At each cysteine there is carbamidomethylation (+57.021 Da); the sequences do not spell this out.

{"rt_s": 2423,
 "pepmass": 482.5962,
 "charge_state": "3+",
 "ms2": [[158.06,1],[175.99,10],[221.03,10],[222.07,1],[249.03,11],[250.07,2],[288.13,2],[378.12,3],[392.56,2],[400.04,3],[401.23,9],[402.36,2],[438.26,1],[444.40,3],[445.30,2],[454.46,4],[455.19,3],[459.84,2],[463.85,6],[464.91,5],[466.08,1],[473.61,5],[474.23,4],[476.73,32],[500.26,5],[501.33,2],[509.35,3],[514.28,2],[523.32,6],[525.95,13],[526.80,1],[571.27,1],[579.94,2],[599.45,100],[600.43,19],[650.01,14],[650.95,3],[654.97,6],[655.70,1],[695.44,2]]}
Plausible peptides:
1) FTFYRCAVLLR (0.99)
Modified residues: only the fixed ones | Theoretical neutral mass: 1444.7649 Da | Precursor mass error: +1.3 ppm | Cleavages seen: 6 of 10 | Measured neutral mass: 1444.767 Da | Residues the ladder does not order: R5-A7, L9-R11
Annotated peaks: 221.03 (a2) | 249.03 (b2) | 378.12 (b3-H2O) | 401.23 (y3) | 402.36 (y3 isotope) | 444.40 (y7²⁺) | 473.61 (b7²⁺) | 476.73 (p-H2O³⁺) | 500.26 (y4) | 501.33 (y4 isotope) | 514.28 (b8-H2O²⁺) | 523.32 (b8²⁺) | 525.95 (y8²⁺) | 599.45 (y9²⁺) | 650.01 (y10²⁺)

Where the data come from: Experimental condition: run type: standard; material: synthetic tryptic peptide pool. Fragmentation was carried out by CID, with Orbitrap Fusion ETD as the instrument. Fragments were measured at unit resolution, so match them within 0.5 m/z. The sample consists of synthetic peptides.